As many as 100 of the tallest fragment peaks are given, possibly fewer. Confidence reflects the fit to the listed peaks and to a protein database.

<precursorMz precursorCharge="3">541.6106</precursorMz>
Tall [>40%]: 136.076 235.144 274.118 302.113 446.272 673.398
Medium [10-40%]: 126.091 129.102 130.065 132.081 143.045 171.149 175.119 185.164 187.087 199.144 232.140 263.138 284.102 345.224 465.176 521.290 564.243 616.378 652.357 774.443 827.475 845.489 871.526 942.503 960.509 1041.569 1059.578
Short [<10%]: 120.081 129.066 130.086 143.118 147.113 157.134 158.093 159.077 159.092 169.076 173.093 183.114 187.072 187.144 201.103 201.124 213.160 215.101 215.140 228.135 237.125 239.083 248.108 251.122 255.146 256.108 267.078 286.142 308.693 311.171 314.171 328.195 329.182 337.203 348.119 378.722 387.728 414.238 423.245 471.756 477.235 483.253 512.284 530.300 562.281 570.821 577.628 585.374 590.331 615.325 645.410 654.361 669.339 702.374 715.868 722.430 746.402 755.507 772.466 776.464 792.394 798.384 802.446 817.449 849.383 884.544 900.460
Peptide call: DWYVVDATGK[+42.0106]TLGR
Confidence in the match: 0.90
Modified residues: acetylation on K10
Theoretical neutral mass: 1621.8100 Da
Error: -0.0 ppm
Bonds covered: 12 of 13
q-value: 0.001
Observed mass: 1621.810 Da
Residues whose order the peaks leave open: D1-W2
Marked peaks: 126.09 immonium K(ac)-NH3; 136.08 immonium Y; 143.12 immonium K(ac); 158.09 y1-NH3; 159.08 int TG; 159.09 immonium W; 171.15 int VV-CO; 173.09 int AT; 175.12 y1; 187.07 int DA; 187.14 int TL-CO; 199.14 int VV; 215.10 int VD; 215.14 int TL; 228.14 int GK[+42.0106]; 232.14 y2; 235.14 int YV-CO; 263.14 int YV; 274.12 a2; 284.10 b2-H2O; 302.11 b2; 308.69 y5++; 311.17 int TGK[+42.0106]-H2O; 314.17 int VVD; 328.20 y3-NH3; 329.18 int TGK[+42.0106]; 337.20 y6++; 345.22 y3; 378.72 y7-H2O++; 387.73 y7++; 414.24 y8-H2O++; 423.25 y8++; 446.27 y4; 465.18 b3; 471.76 y9-H2O++; 477.24 int YVVD; 521.29 y10-H2O++; 564.24 b4; 570.82 y11-H2O++; 616.38 y5; 652.36 y12-H2O++; 673.40 y6; 774.44 y7; 827.48 y8-H2O; 845.49 y8; 849.38 b7; 942.50 y9-H2O; 960.51 y9; 1041.57 y10-H2O; 1059.58 y10

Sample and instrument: Sample details: method: data-dependent acquisition. The proteins were cleaved with trypsin. Fragmented by HCD.